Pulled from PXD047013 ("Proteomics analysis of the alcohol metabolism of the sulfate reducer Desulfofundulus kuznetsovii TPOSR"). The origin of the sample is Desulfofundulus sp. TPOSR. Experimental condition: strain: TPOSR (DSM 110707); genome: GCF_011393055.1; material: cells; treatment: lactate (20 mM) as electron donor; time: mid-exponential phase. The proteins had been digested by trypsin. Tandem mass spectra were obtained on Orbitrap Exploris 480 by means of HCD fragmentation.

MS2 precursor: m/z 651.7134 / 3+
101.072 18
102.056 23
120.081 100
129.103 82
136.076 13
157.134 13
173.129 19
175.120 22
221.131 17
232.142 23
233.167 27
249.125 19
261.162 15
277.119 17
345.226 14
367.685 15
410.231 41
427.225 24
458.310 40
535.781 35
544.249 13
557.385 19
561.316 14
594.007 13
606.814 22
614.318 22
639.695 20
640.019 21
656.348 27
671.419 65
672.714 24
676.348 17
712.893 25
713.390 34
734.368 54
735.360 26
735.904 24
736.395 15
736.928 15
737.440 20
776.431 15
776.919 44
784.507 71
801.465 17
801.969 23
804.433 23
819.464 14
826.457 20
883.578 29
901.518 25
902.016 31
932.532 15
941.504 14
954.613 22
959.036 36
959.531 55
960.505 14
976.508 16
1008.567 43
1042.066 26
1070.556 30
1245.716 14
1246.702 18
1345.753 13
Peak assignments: immonium Q = 101.072, y1 = 175.120, y2 = 232.142, y3 = 345.226, y4 = 458.310, y5 = 557.385, b6 = 614.318, y6 = 671.419, b7 = 713.390, y7 = 784.507, y8 = 883.578, y9 = 954.613, b11 = 1070.556
Assignment: TPSSQIVGTQAVLNVLLGR (confidence 99%)
Mods: none | Molecular formula: C85H149N25O27 | Calculated mass: 1952.1055 Da | Precursor mass error: +6.6 ppm | Bonds covered: 11 of 18 | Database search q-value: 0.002 | Source protein: Oxaloacetate decarboxylase, alpha subunit (SAMN02745219_00413, A0A1M6BJ42) | Observed mass: 1952.118 Da | Cleavage: one end was not made by the enzyme | Order not fixed by the main ion series: T1-I6, G8-Q10